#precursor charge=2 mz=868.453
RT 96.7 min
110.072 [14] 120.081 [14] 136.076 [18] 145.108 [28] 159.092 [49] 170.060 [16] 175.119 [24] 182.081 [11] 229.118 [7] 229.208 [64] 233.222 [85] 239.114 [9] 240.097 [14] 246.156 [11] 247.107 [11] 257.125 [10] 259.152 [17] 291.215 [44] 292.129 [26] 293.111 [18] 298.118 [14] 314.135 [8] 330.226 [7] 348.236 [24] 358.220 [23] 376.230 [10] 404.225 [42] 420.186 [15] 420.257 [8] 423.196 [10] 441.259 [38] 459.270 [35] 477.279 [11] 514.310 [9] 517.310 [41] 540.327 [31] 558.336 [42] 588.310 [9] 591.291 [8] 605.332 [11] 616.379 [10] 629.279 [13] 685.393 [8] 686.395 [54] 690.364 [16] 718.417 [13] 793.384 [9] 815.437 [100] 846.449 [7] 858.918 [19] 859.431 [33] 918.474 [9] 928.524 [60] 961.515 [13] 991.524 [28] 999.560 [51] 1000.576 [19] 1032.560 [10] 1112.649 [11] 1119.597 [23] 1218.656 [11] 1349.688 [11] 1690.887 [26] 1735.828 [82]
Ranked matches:
1. [iTRAQ4plex]-NVTVQELALWQQY - strong
Calculated monoisotopic mass: 1734.9063 Da
Matched intensity: 42%
Bond coverage: 10 of 12
Peptide ends: one end was not made by the enzyme
Marked peaks:
110.072 [14][?] 120.081 [14][?] 136.076 [18][immonium Y] 145.108 [28][intact tag] 159.092 [49][immonium W] 170.060 [16][?] 175.119 [24][?] 182.081 [11][y1] 229.118 [7][?] 229.208 [64][?] 233.222 [85][?] 239.114 [9][?] 240.097 [14][?] 246.156 [11][?] 247.107 [11][?] 257.125 [10][?] 259.152 [17][b1] 291.215 [44][?] 292.129 [26][y2-18] 293.111 [18][y2-17] 298.118 [14][?] 314.135 [8][?] 330.226 [7][a2] 348.236 [24][?] 358.220 [23][b2] 376.230 [10][?] 404.225 [42][?] 420.186 [15][y3-18] 420.257 [8][?] 423.196 [10][?] 441.259 [38][b3-18] 459.270 [35][b3] 477.279 [11][?] 514.310 [9][?] 517.310 [41][?] 540.327 [31][b4-18] 558.336 [42][b4] 588.310 [9][?] 591.291 [8][?] 605.332 [11][?] 616.379 [10][?] 629.279 [13][?] 685.393 [8][?] 686.395 [54][b5] 690.364 [16][?] 718.417 [13][?] 793.384 [9][?] 815.437 [100][b6] 846.449 [7][?] 858.918 [19][?] 859.431 [33][?] 918.474 [9][?] 928.524 [60][b7] 961.515 [13][?] 991.524 [28][?] 999.560 [51][b8] 1000.576 [19][?] 1032.560 [10][?] 1112.649 [11][b9] 1119.597 [23][?] 1218.656 [11][?] 1349.688 [11][?] 1690.887 [26][?] 1735.828 [82][?]

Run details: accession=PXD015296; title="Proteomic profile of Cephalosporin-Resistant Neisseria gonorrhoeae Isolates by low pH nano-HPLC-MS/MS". Sample from Neisseria gonorrhoeae. The study compares the whole-cell proteomes of three extended-spectrum cephalosporin-resistant Neisseria gonorrhoeae clinical isolates with the susceptible reference strain ATCC 49226 to explore resistance mechanisms. All four strains were labelled with iTRAQ 4plex, mixed, and fractionated by high-pH reversed-phase chromatography before low-pH nano-LC-MS/MS. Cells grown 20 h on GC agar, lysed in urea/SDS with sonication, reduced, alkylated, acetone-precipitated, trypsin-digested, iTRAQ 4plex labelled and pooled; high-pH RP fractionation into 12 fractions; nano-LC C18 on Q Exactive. The sample: material: cells; medium: GC agar; time: 20 h growth; extract: whole-cell lysate, tryptic peptides; itraq channels: reference strain ATCC 49226 (114) and three cephalosporin-resistant clinical isolates (115, 116, 117). Proteins were proteolysed with trypsin. Instrument for these spectra: Q Exactive.